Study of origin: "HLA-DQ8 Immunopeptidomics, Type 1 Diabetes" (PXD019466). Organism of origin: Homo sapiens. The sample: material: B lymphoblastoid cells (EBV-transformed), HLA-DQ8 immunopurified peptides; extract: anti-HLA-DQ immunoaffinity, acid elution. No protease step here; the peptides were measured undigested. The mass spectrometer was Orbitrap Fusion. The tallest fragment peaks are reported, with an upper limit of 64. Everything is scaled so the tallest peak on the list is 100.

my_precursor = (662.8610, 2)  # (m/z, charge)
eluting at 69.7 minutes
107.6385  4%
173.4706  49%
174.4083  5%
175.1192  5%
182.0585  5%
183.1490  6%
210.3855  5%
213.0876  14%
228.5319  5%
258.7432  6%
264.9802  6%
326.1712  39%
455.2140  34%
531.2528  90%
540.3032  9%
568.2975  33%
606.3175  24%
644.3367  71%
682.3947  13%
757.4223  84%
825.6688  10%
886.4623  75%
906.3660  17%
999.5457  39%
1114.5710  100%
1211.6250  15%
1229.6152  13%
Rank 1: LPDLEILPSGDR [very strong, 99%]
Mass error: +3.0 ppm
Intensity explained: 82%
From protein: Multidrug resistance-associated protein 1 (ABCC1, P33527)
Location: 747-758
Precursor neutral mass: 1323.707 Da
Identified fragments:
107.6385  4% ?
173.4706  49% ?
174.4083  5% ?
175.1192  5% y1
182.0585  5% ?
183.1490  6% a2
210.3855  5% ?
213.0876  14% internal PD
228.5319  5% ?
258.7432  6% ?
264.9802  6% ?
326.1712  39% b3
455.2140  34% internal PDLE
531.2528  90% y5
540.3032  9% a5
568.2975  33% b5
606.3175  24% y11(2+)
644.3367  71% y6
682.3947  13% ?
757.4223  84% y7
825.6688  10% ?
886.4623  75% y8
906.3660  17% ?
999.5457  39% y9
1114.5710  100% y10
1211.6250  15% y11
1229.6152  13% ?